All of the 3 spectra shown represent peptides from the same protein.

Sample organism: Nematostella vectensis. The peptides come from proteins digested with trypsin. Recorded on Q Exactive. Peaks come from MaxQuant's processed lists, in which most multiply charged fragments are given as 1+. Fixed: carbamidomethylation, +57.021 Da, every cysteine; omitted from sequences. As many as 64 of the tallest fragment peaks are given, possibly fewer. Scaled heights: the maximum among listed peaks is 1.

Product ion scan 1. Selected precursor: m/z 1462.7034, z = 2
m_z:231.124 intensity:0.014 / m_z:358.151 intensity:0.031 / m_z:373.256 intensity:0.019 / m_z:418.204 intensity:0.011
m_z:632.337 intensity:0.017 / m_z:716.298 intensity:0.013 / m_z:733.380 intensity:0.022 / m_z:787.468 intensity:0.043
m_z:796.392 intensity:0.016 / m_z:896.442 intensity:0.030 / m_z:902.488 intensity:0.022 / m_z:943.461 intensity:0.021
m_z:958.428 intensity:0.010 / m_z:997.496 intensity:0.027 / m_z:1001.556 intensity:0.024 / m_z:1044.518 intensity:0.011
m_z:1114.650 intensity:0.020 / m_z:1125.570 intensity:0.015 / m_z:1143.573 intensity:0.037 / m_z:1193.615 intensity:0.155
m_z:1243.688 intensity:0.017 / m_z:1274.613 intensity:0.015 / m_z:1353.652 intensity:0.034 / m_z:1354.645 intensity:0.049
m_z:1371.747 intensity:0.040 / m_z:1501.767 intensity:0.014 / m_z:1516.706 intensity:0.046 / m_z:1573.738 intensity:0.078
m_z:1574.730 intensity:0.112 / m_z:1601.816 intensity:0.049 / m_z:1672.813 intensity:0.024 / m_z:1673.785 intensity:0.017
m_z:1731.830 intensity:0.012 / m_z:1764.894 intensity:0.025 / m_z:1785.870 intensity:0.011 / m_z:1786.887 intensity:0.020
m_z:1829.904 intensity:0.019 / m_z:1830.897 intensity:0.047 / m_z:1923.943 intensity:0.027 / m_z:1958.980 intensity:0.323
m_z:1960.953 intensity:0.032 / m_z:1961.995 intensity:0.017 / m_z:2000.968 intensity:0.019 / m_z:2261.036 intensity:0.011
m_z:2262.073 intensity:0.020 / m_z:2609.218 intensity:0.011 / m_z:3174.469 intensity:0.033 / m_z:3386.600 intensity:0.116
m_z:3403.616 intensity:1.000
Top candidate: NSVFTVM(+15.99)ENTLVGYCPVTYTTLNER
Match probability: 0.90
Peak annotations:
m_z:231.124 intensity:0.014 ion:? / m_z:358.151 intensity:0.031 ion:? / m_z:373.256 intensity:0.019 ion:? / m_z:418.204 intensity:0.011 ion:y3+
m_z:632.337 intensity:0.017 ion:y5+ / m_z:716.298 intensity:0.013 ion:? / m_z:733.380 intensity:0.022 ion:y6+ / m_z:787.468 intensity:0.043 ion:?
m_z:796.392 intensity:0.016 ion:? / m_z:896.442 intensity:0.030 ion:y7+ / m_z:902.488 intensity:0.022 ion:? / m_z:943.461 intensity:0.021 ion:?
m_z:958.428 intensity:0.010 ion:? / m_z:997.496 intensity:0.027 ion:y8+ / m_z:1001.556 intensity:0.024 ion:? / m_z:1044.518 intensity:0.011 ion:?
m_z:1114.650 intensity:0.020 ion:? / m_z:1125.570 intensity:0.015 ion:? / m_z:1143.573 intensity:0.037 ion:? / m_z:1193.615 intensity:0.155 ion:y10+
m_z:1243.688 intensity:0.017 ion:? / m_z:1274.613 intensity:0.015 ion:? / m_z:1353.652 intensity:0.034 ion:y11+ / m_z:1354.645 intensity:0.049 ion:y11+ 13C
m_z:1371.747 intensity:0.040 ion:? / m_z:1501.767 intensity:0.014 ion:? / m_z:1516.706 intensity:0.046 ion:y12+ / m_z:1573.738 intensity:0.078 ion:y13+
m_z:1574.730 intensity:0.112 ion:y13+ 13C / m_z:1601.816 intensity:0.049 ion:? / m_z:1672.813 intensity:0.024 ion:y14+ / m_z:1673.785 intensity:0.017 ion:?
m_z:1731.830 intensity:0.012 ion:? / m_z:1764.894 intensity:0.025 ion:? / m_z:1785.870 intensity:0.011 ion:y15+ / m_z:1786.887 intensity:0.020 ion:y15+ 13C
m_z:1829.904 intensity:0.019 ion:? / m_z:1830.897 intensity:0.047 ion:? / m_z:1923.943 intensity:0.027 ion:? / m_z:1958.980 intensity:0.323 ion:?
m_z:1960.953 intensity:0.032 ion:? / m_z:1961.995 intensity:0.017 ion:? / m_z:2000.968 intensity:0.019 ion:y17+ / m_z:2261.036 intensity:0.011 ion:?
m_z:2262.073 intensity:0.020 ion:? / m_z:2609.218 intensity:0.011 ion:? / m_z:3174.469 intensity:0.033 ion:? / m_z:3386.600 intensity:0.116 ion:?
m_z:3403.616 intensity:1.000 ion:?

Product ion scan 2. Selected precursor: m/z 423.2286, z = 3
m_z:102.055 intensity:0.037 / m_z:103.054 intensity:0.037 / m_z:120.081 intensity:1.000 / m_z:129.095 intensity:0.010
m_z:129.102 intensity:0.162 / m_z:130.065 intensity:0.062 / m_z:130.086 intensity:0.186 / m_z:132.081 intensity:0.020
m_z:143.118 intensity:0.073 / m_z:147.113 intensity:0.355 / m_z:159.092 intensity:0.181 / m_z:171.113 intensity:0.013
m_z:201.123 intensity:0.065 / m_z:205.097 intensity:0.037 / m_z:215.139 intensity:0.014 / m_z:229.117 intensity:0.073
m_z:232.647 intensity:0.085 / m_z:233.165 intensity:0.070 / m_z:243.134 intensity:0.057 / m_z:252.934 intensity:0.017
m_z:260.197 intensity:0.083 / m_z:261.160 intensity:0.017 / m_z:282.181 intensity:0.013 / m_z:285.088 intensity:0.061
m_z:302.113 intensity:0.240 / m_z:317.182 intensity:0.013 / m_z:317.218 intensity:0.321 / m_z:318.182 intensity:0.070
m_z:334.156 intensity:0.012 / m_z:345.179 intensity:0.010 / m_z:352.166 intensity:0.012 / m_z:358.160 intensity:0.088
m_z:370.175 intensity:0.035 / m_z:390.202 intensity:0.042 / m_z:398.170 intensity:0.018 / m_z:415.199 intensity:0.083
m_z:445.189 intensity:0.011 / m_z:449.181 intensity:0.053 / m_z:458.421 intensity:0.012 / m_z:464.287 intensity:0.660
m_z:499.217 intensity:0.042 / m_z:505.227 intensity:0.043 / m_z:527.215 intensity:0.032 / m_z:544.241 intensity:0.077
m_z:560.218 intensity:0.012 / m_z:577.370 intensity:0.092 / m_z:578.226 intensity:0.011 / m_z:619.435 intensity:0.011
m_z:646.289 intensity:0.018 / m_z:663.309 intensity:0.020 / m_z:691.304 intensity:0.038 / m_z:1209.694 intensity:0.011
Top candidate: WDLEFLFGIK
Match probability: 0.99
Peak annotations:
m_z:102.055 intensity:0.037 ion:imm. E / m_z:103.054 intensity:0.037 ion:? / m_z:120.081 intensity:1.000 ion:imm. F / m_z:129.095 intensity:0.010 ion:?
m_z:129.102 intensity:0.162 ion:y1-H2O+ / m_z:130.065 intensity:0.062 ion:? / m_z:130.086 intensity:0.186 ion:y1-NH3+ / m_z:132.081 intensity:0.020 ion:?
m_z:143.118 intensity:0.073 ion:int(GI-CO) / m_z:147.113 intensity:0.355 ion:y1+ / m_z:159.092 intensity:0.181 ion:imm. W / m_z:171.113 intensity:0.013 ion:int(GI)
m_z:201.123 intensity:0.065 ion:int(DL-CO) / m_z:205.097 intensity:0.037 ion:int(FG) / m_z:215.139 intensity:0.014 ion:int(LE-CO) / m_z:229.117 intensity:0.073 ion:int(DL)
m_z:232.647 intensity:0.085 ion:y4++ / m_z:233.165 intensity:0.070 ion:int(FL-CO) / m_z:243.134 intensity:0.057 ion:int(LE) / m_z:252.934 intensity:0.017 ion:?
m_z:260.197 intensity:0.083 ion:y2+ / m_z:261.160 intensity:0.017 ion:int(FL) / m_z:282.181 intensity:0.013 ion:? / m_z:285.088 intensity:0.061 ion:?
m_z:302.113 intensity:0.240 ion:b2+ / m_z:317.182 intensity:0.013 ion:? / m_z:317.218 intensity:0.321 ion:y3+ / m_z:318.182 intensity:0.070 ion:int(LFG)
m_z:334.156 intensity:0.012 ion:? / m_z:345.179 intensity:0.010 ion:? / m_z:352.166 intensity:0.012 ion:? / m_z:358.160 intensity:0.088 ion:int(DLE)
m_z:370.175 intensity:0.035 ion:? / m_z:390.202 intensity:0.042 ion:int(LEF) / m_z:398.170 intensity:0.018 ion:? / m_z:415.199 intensity:0.083 ion:b3+
m_z:445.189 intensity:0.011 ion:? / m_z:449.181 intensity:0.053 ion:? / m_z:458.421 intensity:0.012 ion:? / m_z:464.287 intensity:0.660 ion:y4+
m_z:499.217 intensity:0.042 ion:? / m_z:505.227 intensity:0.043 ion:int(DLEF) / m_z:527.215 intensity:0.032 ion:? / m_z:544.241 intensity:0.077 ion:b4+
m_z:560.218 intensity:0.012 ion:? / m_z:577.370 intensity:0.092 ion:y5+ / m_z:578.226 intensity:0.011 ion:? / m_z:619.435 intensity:0.011 ion:?
m_z:646.289 intensity:0.018 ion:? / m_z:663.309 intensity:0.020 ion:a5+ / m_z:691.304 intensity:0.038 ion:b5+ / m_z:1209.694 intensity:0.011 ion:?

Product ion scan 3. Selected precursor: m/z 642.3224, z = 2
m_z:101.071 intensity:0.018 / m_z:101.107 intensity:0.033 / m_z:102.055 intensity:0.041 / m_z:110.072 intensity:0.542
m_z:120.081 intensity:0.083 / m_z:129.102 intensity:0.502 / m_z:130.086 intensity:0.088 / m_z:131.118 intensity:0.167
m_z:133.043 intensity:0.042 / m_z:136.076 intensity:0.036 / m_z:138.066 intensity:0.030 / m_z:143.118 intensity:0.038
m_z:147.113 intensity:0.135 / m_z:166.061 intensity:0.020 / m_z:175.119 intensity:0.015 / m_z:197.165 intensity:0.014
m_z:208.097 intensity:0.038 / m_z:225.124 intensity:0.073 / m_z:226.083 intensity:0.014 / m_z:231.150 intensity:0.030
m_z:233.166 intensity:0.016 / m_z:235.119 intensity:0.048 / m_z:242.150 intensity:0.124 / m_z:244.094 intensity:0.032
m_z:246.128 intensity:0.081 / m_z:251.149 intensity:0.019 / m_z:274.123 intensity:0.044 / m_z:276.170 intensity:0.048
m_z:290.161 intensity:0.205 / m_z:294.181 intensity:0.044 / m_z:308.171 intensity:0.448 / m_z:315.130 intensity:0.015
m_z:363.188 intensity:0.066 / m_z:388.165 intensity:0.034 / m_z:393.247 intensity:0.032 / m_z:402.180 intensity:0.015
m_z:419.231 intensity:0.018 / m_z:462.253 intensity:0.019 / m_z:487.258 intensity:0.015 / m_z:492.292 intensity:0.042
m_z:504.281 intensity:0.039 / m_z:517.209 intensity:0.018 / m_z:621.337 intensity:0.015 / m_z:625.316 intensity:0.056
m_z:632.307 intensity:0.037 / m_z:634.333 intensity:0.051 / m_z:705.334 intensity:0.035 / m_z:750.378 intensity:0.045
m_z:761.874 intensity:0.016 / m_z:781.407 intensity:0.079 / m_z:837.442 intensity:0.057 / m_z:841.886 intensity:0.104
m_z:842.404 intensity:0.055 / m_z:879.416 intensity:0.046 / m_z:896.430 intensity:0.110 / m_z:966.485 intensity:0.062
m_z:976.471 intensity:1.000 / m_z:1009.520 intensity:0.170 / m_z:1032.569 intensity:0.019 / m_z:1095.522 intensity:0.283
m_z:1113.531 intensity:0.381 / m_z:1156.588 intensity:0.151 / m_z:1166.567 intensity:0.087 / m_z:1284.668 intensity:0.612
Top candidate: AVHPEEELRGF
Match probability: 0.99
Peak annotations:
m_z:101.071 intensity:0.018 ion:? / m_z:101.107 intensity:0.033 ion:? / m_z:102.055 intensity:0.041 ion:imm. E / m_z:110.072 intensity:0.542 ion:imm. H
m_z:120.081 intensity:0.083 ion:imm. F / m_z:129.102 intensity:0.502 ion:? / m_z:130.086 intensity:0.088 ion:? / m_z:131.118 intensity:0.167 ion:?
m_z:133.043 intensity:0.042 ion:? / m_z:136.076 intensity:0.036 ion:? / m_z:138.066 intensity:0.030 ion:? / m_z:143.118 intensity:0.038 ion:a2+
m_z:147.113 intensity:0.135 ion:? / m_z:166.061 intensity:0.020 ion:? / m_z:175.119 intensity:0.015 ion:? / m_z:197.165 intensity:0.014 ion:?
m_z:208.097 intensity:0.038 ion:? / m_z:225.124 intensity:0.073 ion:? / m_z:226.083 intensity:0.014 ion:? / m_z:231.150 intensity:0.030 ion:?
m_z:233.166 intensity:0.016 ion:? / m_z:235.119 intensity:0.048 ion:int(HP) / m_z:242.150 intensity:0.124 ion:? / m_z:244.094 intensity:0.032 ion:?
m_z:246.128 intensity:0.081 ion:? / m_z:251.149 intensity:0.019 ion:? / m_z:274.123 intensity:0.044 ion:? / m_z:276.170 intensity:0.048 ion:?
m_z:290.161 intensity:0.205 ion:b3-H2O+ / m_z:294.181 intensity:0.044 ion:? / m_z:308.171 intensity:0.448 ion:b3+ / m_z:315.130 intensity:0.015 ion:?
m_z:363.188 intensity:0.066 ion:? / m_z:388.165 intensity:0.034 ion:? / m_z:393.247 intensity:0.032 ion:? / m_z:402.180 intensity:0.015 ion:?
m_z:419.231 intensity:0.018 ion:? / m_z:462.253 intensity:0.019 ion:? / m_z:487.258 intensity:0.015 ion:? / m_z:492.292 intensity:0.042 ion:y4+
m_z:504.281 intensity:0.039 ion:? / m_z:517.209 intensity:0.018 ion:? / m_z:621.337 intensity:0.015 ion:y5+ / m_z:625.316 intensity:0.056 ion:?
m_z:632.307 intensity:0.037 ion:? / m_z:634.333 intensity:0.051 ion:? / m_z:705.334 intensity:0.035 ion:? / m_z:750.378 intensity:0.045 ion:y6+
m_z:761.874 intensity:0.016 ion:? / m_z:781.407 intensity:0.079 ion:? / m_z:837.442 intensity:0.057 ion:? / m_z:841.886 intensity:0.104 ion:?
m_z:842.404 intensity:0.055 ion:? / m_z:879.416 intensity:0.046 ion:y7+ / m_z:896.430 intensity:0.110 ion:? / m_z:966.485 intensity:0.062 ion:?
m_z:976.471 intensity:1.000 ion:y8+ / m_z:1009.520 intensity:0.170 ion:? / m_z:1032.569 intensity:0.019 ion:? / m_z:1095.522 intensity:0.283 ion:y9-H2O+
m_z:1113.531 intensity:0.381 ion:y9+ / m_z:1156.588 intensity:0.151 ion:? / m_z:1166.567 intensity:0.087 ion:? / m_z:1284.668 intensity:0.612 ion:?

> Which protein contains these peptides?
Vitellogenin (NEMVEDRAFT_v1g205229, A7S177).

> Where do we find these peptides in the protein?
NSVFTVMENTLVGYCPVTYTTLNER (221-245), AVHPEEELRGF (362-372), WDLEFLFGIK (1194-1203).

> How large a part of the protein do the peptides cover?
Coverage = 46/1488 residues = 3%.